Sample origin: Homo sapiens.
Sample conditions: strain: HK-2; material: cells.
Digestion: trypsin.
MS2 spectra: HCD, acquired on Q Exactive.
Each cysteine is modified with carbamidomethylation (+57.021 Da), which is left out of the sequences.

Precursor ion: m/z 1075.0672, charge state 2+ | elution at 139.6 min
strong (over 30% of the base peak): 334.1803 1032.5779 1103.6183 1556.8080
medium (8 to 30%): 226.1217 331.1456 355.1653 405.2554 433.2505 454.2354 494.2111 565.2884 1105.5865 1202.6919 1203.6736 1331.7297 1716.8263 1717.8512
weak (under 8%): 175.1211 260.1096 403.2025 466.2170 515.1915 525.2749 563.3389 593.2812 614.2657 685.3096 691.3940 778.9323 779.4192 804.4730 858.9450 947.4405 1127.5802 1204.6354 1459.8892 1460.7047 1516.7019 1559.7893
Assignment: LGYVCPQEVAPMLQQFIR [0.99]
Modified residues: only the fixed ones | Molecular formula: C97H153N25O26S2 | Matched intensity: 55% | Cleavages seen: 11 of 17 | Measured neutral mass: 2148.120 Da
Matched peaks:
* 175.1211 = y1
* 226.1217 = int. PQ
* 260.1096 = int. VC
* 334.1803 = b3
* 355.1653 = int. PQE
* 405.2554 = a4
* 433.2505 = b4
* 454.2354 = int. PQEV
* 525.2749 = int. PQEVA
* 563.3389 = y4
* 565.2884 = a5
* 593.2812 = b5
* 691.3940 = y5
* 778.9323 = y13(2+)
* 804.4730 = y6
* 858.9450 = y14(2+)
* 947.4405 = b8
* 1032.5779 = y8
* 1103.6183 = y9
* 1202.6919 = y10
* 1331.7297 = y11